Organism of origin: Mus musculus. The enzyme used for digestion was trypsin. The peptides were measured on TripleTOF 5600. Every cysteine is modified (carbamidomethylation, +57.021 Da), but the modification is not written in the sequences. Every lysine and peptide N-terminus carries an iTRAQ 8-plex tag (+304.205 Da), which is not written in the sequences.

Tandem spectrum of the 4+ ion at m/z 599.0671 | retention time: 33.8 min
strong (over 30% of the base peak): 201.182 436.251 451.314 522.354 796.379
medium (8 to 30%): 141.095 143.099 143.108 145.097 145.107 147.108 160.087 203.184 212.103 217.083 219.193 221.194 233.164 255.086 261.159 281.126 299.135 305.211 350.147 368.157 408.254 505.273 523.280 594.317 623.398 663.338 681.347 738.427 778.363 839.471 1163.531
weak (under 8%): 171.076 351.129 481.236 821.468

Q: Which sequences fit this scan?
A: MSASDPNSSIFLTDTAK
ID confidence: near certain
Competing matches: none

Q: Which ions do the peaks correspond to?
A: {"y1": 451.314, "y2": 522.354, "y3": 623.398, "y4": 738.427, "y5": 839.471, "b1": 436.251, "b2": 523.280, "b3": 594.317, "b4": 681.347, "b5": 796.379, "y5-H2O": 821.468, "b2-H2O": 505.273, "b4-H2O": 663.338, "b5-H2O": 778.363, "b9-H2O": 1163.531, "a1": 408.254, "int. PN": 212.103, "int. IF-CO": 233.164, "int. IF": 261.159, "int. PNS": 299.135, "tag ion": 305.211}

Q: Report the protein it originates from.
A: Tryptophan--tRNA ligase, cytoplasmic (Wars1, P32921), residues 354 to 370.

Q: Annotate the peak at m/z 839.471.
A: m/z 839.471 is assigned as y5, that is, the last 5 residues (TDTAK), charge 1+.

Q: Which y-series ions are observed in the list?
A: y1, y2, y3, y4 and y5.